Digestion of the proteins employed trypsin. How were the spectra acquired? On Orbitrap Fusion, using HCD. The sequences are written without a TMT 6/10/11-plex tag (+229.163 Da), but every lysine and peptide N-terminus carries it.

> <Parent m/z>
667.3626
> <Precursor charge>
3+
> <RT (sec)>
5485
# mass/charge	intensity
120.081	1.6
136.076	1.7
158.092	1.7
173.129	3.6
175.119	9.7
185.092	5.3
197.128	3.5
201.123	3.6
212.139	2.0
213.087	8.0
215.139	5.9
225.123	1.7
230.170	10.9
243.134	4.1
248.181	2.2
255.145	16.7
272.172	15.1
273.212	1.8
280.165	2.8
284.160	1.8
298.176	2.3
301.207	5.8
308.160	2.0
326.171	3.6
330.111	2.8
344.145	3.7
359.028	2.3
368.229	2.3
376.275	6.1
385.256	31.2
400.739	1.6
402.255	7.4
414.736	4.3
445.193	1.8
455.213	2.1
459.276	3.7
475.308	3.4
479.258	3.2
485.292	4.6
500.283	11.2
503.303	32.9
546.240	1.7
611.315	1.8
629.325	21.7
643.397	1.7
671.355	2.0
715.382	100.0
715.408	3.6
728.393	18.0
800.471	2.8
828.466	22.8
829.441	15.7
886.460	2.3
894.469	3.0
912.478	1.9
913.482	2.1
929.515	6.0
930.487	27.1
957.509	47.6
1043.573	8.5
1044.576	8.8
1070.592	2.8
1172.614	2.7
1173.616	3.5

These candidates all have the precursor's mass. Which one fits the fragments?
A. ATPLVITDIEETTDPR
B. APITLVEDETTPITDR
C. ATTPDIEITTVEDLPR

C: ATTPDIEITTVEDLPR. Match counts for b and y ions: 4 for A, 2 for B and 17 for C.

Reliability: 0.99
Annotation: 158.092 -> y1-NH3; 173.129 -> internal-TV-CO; 175.119 -> y1; 185.092 -> internal-PD-CO; 197.128 -> internal-IT-H2O; 201.123 -> internal-TV; 213.087 -> internal-PD; 215.139 -> internal-IT; 225.123 -> internal-IE-H2O; 230.170 -> cleaved tag; 243.134 -> internal-IE; 255.145 -> y2-NH3; 272.172 -> y2; 273.212 -> a1; 301.207 -> b1; 326.171 -> internal-PDI; 344.145 -> internal-VED; 368.229 -> y3-NH3; 385.256 -> y3; 402.255 -> b2; 445.193 -> internal-TVED; 455.213 -> internal-PDIE; 475.308 -> a3; 485.292 -> b3-H2O; 500.283 -> y4; 503.303 -> b3; 611.315 -> y5-H2O; 629.325 -> y5; 715.382 -> b5; 728.393 -> y6; 800.471 -> a6; 828.466 -> b6; 829.441 -> y7; 912.478 -> y8-H2O; 913.482 -> y8-H2O M+1; 929.515 -> a7; 930.487 -> y8; 957.509 -> b7; 1043.573 -> y9; 1044.576 -> y9 M+1; 1070.592 -> b8; 1172.614 -> y10; 1173.616 -> y10 M+1